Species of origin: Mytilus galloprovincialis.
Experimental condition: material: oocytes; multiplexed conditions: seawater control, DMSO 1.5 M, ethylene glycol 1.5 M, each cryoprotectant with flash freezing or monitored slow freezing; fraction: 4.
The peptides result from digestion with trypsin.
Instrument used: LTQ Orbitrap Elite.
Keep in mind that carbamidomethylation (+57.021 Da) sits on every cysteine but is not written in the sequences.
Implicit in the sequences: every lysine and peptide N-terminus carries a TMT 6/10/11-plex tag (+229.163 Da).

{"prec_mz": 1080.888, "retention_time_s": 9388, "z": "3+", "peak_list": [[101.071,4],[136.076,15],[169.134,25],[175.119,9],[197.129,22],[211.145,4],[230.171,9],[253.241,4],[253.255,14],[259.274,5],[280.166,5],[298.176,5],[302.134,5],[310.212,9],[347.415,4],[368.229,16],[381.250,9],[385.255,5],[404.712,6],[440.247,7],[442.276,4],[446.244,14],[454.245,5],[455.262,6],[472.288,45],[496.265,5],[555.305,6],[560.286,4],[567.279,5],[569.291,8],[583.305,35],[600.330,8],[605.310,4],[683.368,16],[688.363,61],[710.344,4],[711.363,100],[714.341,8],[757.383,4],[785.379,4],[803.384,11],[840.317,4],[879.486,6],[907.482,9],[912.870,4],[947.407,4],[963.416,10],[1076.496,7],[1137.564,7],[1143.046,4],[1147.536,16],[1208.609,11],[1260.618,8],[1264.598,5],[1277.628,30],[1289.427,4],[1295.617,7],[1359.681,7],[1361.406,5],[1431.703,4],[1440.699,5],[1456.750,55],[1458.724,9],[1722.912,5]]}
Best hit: TDHQPVTEASYVNIPVIALCN(+0.98)TDSPLR (99%)
Molecular formula: C138[13C]4H227N36[15N]O47S
Theoretical neutral mass: 3239.6335 Da
From protein: Small ribosomal subunit protein uS2 (MGAL_10B014739, A0A8B6EKC0)
Explained peaks:
y1	175.119
y3	385.255
y4	472.288
y6	688.363
y7	803.384
y8	963.416
y9	1076.496
y10	1147.536
y11	1260.618
y12	1359.681
y13	1456.750
b2	446.244
b3	583.305
b4	711.363
b5(2+)	404.712
b6	907.482
b6(2+)	454.245
b8	1137.564
b8(2+)	569.291
b9	1208.609
b11	1458.724
y3-NH3	368.229
y4-NH3	455.262
y7-H2O	785.379
b8-H2O(2+)	560.286
b10-H2O	1277.628
b11-H2O	1440.699
a3	555.305
a4	683.368
a6	879.486
internal PV-CO	169.134
internal PV	197.129
internal IP	211.145
internal PVT-H2O	280.166
internal PVT	298.176
internal TEA	302.134
internal IPV	310.212
internal PVIA	381.250
imm(Q)	101.071
imm(Y)	136.076
tag ion	230.171